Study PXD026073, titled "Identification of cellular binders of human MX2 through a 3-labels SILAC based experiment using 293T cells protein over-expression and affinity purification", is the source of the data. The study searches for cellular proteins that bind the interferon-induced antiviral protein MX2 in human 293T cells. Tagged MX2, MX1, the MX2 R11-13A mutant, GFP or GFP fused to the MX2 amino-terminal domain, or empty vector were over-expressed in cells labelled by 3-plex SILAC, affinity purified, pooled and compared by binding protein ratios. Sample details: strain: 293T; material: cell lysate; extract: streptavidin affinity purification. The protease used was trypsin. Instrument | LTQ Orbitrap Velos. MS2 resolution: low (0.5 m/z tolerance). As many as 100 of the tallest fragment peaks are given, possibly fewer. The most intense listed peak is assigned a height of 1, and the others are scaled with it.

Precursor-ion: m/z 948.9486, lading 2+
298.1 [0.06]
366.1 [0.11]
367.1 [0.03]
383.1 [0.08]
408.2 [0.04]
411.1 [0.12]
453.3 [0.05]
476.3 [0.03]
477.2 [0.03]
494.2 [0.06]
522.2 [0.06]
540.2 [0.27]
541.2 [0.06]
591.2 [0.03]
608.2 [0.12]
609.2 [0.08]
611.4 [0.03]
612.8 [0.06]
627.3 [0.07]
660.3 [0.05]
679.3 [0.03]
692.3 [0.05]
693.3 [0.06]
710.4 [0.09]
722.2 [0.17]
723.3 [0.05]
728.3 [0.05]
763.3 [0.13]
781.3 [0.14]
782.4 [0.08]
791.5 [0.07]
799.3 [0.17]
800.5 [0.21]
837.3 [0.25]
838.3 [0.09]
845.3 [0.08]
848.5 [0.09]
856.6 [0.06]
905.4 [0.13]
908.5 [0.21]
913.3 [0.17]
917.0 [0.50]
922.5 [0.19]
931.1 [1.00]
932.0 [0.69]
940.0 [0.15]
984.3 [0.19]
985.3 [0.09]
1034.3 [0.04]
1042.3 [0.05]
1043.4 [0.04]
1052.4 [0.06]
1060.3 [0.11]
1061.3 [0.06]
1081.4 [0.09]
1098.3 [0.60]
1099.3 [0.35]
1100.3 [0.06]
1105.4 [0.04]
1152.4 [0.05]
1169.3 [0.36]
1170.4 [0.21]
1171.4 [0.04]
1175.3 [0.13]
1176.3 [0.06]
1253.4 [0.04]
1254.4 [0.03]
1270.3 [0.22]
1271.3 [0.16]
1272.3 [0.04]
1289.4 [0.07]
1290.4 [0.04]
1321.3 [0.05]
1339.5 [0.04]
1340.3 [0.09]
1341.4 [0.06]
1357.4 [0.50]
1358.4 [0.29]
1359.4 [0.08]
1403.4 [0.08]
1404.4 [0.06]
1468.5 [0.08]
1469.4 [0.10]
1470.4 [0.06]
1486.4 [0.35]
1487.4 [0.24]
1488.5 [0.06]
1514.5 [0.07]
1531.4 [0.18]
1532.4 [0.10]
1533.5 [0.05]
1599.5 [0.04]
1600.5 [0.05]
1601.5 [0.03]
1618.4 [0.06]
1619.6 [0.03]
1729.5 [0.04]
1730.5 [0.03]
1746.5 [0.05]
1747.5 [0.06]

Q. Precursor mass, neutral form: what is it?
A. By the relation M = (m/z − 1.00728) × 2, M is 1895.883 Da.

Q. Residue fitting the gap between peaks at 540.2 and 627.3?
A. For a gap of 87.1, the match is serine (S), with residue mass 87.0.

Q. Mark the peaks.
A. y3 = 366.1 | y4 = 494.2 | y5 = 608.2 | y6 = 722.2 | y7 = 837.3 | y8 = 984.3 | y9 = 1098.3 | y10 = 1169.3 | y11 = 1270.3 | y12 = 1357.4 | y12^2 = 679.3 | y13 = 1486.4 | y14 = 1599.5 | y14^2 = 800.5 | y16^2 = 905.4 | b3 = 298.1 | b4 = 411.1 | b5 = 540.2 | b6 = 627.3 | b7 = 728.3 | b8 = 799.3 | b9 = 913.3 | b10 = 1060.3 | b11 = 1175.3 | b12 = 1289.4 | b13 = 1403.4 | b14 = 1531.4 | b15 = 1618.4 | b16 = 1746.5 | y5-NH3 = 591.2 | y9-NH3 = 1081.4 | y10-NH3 = 1152.4 | y11-NH3 = 1253.4 | y12-H2O = 1339.5 | y12-NH3 = 1340.3 | y13-H2O = 1468.5 | y13-NH3 = 1469.4 | b5-H2O = 522.2 | b7-H2O = 710.4 | b8-H2O = 781.3 | b10-H2O = 1042.3 | b14-NH3 = 1514.5 | b15-H2O = 1600.5 | b16-NH3 = 1729.5 | a4 = 383.1 | precursor-H2O^2 = 940.0 | y3 M+1 = 367.1 | b5 M+1 = 541.2 | y6 M+1 = 723.3 | b8-H2O M+1 = 782.4 | y7 M+1 = 838.3 | y8 M+1 = 985.3 | b10 M+1 = 1061.3 | y9 M+1 = 1099.3 | y10 M+1 = 1170.4 | b11 M+1 = 1176.3 | y11-NH3 M+1 = 1254.4 | y11 M+1 = 1271.3 | b12 M+1 = 1290.4 | y12-NH3 M+1 = 1341.4 | y12 M+1 = 1358.4 | b13 M+1 = 1404.4 | y13-NH3 M+1 = 1470.4 | y13 M+1 = 1487.4 | b14 M+1 = 1532.4 | b15 M+1 = 1619.6 | b16-NH3 M+1 = 1730.5 | b16 M+1 = 1747.5

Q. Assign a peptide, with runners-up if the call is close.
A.
#1 SPLIESTANM[Oxidation]DNNQSQK[Label:2H(4)] 0.99

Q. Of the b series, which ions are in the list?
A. b3, b4, b5, b6, b7, b8, b9, b10, b11, b12, b13, b14, b15 and b16.